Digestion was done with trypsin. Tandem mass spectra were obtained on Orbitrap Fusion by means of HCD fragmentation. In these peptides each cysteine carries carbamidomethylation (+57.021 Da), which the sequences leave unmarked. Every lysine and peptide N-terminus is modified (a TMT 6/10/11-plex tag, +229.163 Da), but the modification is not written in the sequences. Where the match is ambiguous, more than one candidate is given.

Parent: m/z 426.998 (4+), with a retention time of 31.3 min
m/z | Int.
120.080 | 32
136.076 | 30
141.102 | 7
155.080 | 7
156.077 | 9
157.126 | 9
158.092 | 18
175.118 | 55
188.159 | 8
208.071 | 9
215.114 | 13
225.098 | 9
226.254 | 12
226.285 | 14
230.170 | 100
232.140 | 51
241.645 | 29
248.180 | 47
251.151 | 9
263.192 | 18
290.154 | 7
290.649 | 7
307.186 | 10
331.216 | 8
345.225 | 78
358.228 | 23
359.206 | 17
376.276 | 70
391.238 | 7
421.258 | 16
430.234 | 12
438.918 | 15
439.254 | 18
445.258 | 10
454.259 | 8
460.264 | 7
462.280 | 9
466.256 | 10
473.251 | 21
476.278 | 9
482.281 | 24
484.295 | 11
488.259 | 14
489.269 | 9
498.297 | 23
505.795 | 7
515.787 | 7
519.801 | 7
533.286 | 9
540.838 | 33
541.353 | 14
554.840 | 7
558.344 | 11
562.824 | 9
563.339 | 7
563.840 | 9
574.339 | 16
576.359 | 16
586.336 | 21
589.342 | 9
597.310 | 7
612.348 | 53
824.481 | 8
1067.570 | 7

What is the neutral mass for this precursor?
1703.963 Da = 4 × (m/z − 1.00728).

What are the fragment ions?
- 175.118: y1
- 232.140: y2
- 345.225: y3
- 482.281: y4
- 241.645: y4^2
- 597.310: y5
- 359.206: b1
- 473.251: b2
- 586.336: b3
- 421.258: b5^2
- 498.297: b7^2
- 554.840: b8^2
- 612.348: b9^2
- 454.259: b10^3
- 158.092: y1-NH3
- 215.114: y2-NH3
- 290.154: y5-H2O^2
- 290.649: y5-NH3^2
- 824.481: b5-NH3
- 331.216: a1
- 445.258: a2
- 558.344: a3
- 155.080: internal PG
- 251.151: internal HL
- 230.170: tag ion

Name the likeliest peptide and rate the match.
ENLVRPGIDHLGR
Estimated confidence: 0.99